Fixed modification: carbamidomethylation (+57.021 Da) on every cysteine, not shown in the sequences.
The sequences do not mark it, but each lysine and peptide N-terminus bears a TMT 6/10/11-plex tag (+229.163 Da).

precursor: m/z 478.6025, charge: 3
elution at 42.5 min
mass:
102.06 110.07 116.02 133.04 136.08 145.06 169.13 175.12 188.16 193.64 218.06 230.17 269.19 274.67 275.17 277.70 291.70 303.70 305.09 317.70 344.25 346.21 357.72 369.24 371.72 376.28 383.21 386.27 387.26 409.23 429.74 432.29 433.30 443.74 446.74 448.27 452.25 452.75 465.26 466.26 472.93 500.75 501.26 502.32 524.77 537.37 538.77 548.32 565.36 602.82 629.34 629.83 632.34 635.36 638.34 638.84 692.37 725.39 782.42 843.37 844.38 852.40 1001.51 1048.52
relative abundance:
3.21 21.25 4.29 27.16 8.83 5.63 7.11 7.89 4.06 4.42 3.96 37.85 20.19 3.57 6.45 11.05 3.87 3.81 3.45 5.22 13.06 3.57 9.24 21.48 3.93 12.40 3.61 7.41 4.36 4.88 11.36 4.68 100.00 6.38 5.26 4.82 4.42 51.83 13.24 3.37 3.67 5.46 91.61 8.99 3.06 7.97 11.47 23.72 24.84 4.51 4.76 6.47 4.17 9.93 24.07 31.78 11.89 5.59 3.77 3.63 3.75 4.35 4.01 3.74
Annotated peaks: immonium C(cam) = 133.04; internal-GS = 145.06; b1++ = 193.64; internal-CG = 218.06; cleaved tag = 230.17; y3++ = 274.67; b3++ = 291.70; internal-CGS = 305.09; b4++ = 371.72; y1+ = 376.28; b1+ = 386.27; y2+ = 433.30; b6++ = 443.74; p-NH3+++ = 472.93; b7++ = 501.26; y8++ = 524.77; y3+ = 548.32; b3-NH3+ = 565.36; y4+ = 635.36; y5+ = 692.37; b4-NH3+ = 725.39; b5-NH3+ = 782.42; y6+ = 852.40; b7+ = 1001.51; y8+ = 1048.52
Possible peptides:
1. RPVCGSN(deam)GK	secure
Molecular formula: C54[13C]8H106N16[15N]2O18S | Calculated mass: 1432.7862 Da | Precursor mass error: -0.4 ppm | Matched intensity: 52% | Neutral mass: 1432.786 Da

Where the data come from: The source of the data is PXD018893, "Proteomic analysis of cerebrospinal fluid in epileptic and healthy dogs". The sample is from Canis lupus familiaris. Sample conditions: material: cerebrospinal fluid. Digestion enzyme: trypsin. Tandem mass spectra were obtained on Q Exactive Plus.